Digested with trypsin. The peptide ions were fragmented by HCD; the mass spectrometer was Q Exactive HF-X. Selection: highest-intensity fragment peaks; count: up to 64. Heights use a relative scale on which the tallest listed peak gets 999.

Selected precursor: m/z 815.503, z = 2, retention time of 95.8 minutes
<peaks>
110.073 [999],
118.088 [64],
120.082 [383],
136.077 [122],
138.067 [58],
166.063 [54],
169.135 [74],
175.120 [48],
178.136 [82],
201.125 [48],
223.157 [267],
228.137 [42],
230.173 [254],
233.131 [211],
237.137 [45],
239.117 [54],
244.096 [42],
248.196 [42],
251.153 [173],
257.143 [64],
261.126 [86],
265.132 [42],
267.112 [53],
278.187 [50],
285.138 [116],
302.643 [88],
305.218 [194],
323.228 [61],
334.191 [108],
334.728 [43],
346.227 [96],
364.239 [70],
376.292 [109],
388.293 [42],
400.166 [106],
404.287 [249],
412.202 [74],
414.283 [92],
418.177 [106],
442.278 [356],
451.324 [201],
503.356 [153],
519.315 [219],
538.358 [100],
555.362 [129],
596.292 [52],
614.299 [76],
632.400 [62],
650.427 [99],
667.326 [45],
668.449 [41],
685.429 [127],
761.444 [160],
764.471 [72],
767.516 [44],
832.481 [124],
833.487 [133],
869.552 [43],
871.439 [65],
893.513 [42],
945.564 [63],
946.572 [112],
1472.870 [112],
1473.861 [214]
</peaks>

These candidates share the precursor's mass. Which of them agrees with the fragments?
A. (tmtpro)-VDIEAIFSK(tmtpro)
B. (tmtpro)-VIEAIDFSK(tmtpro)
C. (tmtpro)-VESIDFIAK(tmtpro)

Choice A ((tmtpro)-VDIEAIFSK(tmtpro)).

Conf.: 99%
Marked peaks: 120.082 (imm(F)), 305.218 (intact tag), 376.292 (a1), 404.287 (b1), 451.324 (y1), 519.315 (b2), 538.358 (y2), 632.400 (b3), 685.429 (y3), 761.444 (b4), 832.481 (b5), 833.487 (b5 isotope), 869.552 (y5), 945.564 (b6)